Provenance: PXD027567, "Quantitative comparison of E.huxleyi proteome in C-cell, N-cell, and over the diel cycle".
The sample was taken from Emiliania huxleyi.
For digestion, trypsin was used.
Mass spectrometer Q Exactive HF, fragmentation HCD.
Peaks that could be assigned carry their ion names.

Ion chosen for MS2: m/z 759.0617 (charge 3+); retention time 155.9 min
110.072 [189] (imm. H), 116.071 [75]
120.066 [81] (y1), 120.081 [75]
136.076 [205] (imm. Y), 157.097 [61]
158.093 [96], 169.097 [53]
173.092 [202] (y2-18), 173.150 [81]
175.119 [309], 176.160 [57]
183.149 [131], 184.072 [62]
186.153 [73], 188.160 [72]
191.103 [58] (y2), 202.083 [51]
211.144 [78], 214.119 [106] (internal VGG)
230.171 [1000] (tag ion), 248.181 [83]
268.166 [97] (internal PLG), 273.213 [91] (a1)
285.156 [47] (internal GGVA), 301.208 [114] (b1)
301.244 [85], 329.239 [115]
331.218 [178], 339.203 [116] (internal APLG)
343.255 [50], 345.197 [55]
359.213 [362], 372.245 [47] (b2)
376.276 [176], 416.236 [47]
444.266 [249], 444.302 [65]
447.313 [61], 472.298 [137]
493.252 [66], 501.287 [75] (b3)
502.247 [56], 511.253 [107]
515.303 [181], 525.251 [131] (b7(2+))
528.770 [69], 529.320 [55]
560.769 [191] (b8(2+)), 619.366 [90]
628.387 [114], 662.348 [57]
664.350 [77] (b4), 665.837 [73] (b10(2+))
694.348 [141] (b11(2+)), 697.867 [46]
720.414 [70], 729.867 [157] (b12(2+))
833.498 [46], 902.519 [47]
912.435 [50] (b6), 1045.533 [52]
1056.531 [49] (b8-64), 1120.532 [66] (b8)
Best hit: [TMT6plex]-AAEYM[Oxidation]THAPLGALNSVGGVAT
Certainty: 99%
Chemical formula: C96[13C]4H160N25[15N]O32S
Monoisotopic mass: 2274.1517 Da
Share of listed intensity explained: 46%
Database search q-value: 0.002
From protein: Photosystem II CP43 reaction center protein (psbC, Q4G396)
Position in protein: 390-410
Protein's organism: Emiliania huxleyi